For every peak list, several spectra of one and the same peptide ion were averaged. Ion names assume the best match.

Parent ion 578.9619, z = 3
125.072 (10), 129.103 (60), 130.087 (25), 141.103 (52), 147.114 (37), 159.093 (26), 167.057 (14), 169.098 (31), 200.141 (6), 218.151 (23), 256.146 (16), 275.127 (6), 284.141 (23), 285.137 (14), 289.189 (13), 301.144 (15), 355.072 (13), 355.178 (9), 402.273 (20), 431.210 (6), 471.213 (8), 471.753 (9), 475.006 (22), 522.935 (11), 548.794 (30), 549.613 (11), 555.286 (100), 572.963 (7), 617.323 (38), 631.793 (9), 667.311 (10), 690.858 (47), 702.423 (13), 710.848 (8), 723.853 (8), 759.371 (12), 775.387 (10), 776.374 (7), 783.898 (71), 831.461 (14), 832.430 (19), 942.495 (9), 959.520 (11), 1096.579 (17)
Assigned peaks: 129.103 = y1-18, 130.087 = y1-17, 141.103 = a2, 147.114 = y1, 159.093 = W immonium, 169.098 = b2, 200.141 = y2-18, 218.151 = y2, 256.146 = internal-PW-28, 275.127 = internal-HH, 284.141 = internal-PW, 285.137 = internal-FH, 289.189 = y3, 355.178 = b3, 402.273 = y4, 431.210 = internal-PWF, 471.213 = internal-WFH, 471.753 = y9-17^2+, 522.935 = y13^3+, 548.794 = y10^2+, 555.286 = y14^3+, 572.963 = parent-18^3+, 617.323 = y11^2+, 667.311 = b11^2+, 690.858 = y12^2+, 702.423 = y7, 723.853 = b12^2+, 759.371 = b13^2+, 775.387 = y13-17^2+, 776.374 = b6, 783.898 = y13^2+, 831.461 = y8, 832.430 = y14^2+, 942.495 = y9-17, 959.520 = y9, 1096.579 = y10
Putative peptide: APWFHHQEGKDIAAK
Match confidence: 0.99
Modified residues: none
Molecular formula: C80H115N23O21
Explained intensity: 89%
Source protein: Glycerophosphodiester phosphodiesterase, periplasmic (glpQ, P09394)
Position in protein: 174-188
Taxon: Escherichia coli
Residues whose order the peaks leave open: G9-D11

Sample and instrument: Organism(s): Escherichia coli. Fragmentation type: HCD.